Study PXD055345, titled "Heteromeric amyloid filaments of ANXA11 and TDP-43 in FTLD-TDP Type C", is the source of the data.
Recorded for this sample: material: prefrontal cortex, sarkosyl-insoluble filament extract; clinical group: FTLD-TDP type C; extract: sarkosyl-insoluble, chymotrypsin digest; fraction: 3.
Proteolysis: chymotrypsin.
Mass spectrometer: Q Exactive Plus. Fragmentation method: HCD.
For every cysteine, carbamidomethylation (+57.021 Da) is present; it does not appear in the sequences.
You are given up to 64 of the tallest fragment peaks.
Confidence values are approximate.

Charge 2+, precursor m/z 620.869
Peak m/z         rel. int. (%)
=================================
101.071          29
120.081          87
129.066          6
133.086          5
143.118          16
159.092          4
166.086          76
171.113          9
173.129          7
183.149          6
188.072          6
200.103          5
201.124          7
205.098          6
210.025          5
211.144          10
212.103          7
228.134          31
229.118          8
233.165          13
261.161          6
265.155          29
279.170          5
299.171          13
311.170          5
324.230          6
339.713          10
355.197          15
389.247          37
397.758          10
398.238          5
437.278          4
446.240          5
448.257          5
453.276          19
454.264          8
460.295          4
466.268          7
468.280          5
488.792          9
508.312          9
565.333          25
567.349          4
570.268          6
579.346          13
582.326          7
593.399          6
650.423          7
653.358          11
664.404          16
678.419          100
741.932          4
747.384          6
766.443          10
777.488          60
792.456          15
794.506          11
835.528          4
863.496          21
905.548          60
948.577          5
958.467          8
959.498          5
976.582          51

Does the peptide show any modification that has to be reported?
No, there is none to report.

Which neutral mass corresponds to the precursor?
Taking the proton mass 1.00728 off the m/z and then multiplying by 2 gives 1239.723 Da.

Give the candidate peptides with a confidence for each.
IPLPSAVVQAVF, firm, 99%

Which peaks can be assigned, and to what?
166.086 y1, 265.155 y2, 211.144 b2, 324.230 b3, 508.312 b5, 579.346 b6, 678.419 b7, 777.488 b8, 905.548 b9, 976.582 b10, 446.240 y4-H2O, 183.149 a2, 650.423 a7, 143.118 int(AV-CO), 171.113 int(AV), 200.103 int(QA), 228.134 int(VQ), 299.171 int(VQA), 355.197 int(PSAV), 398.238 int(AVVQ), 454.264 int(PSAVV), 466.268 int(PLPSA), 565.333 int(PLPSAV), 582.326 int(PSAVVQ), 101.071 imm(Q), 120.081 imm(F)

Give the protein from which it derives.
Epimerase family protein SDR39U1 (SDR39U1, Q9NRG7), residues 242 to 253.

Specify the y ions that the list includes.
y1 and y2.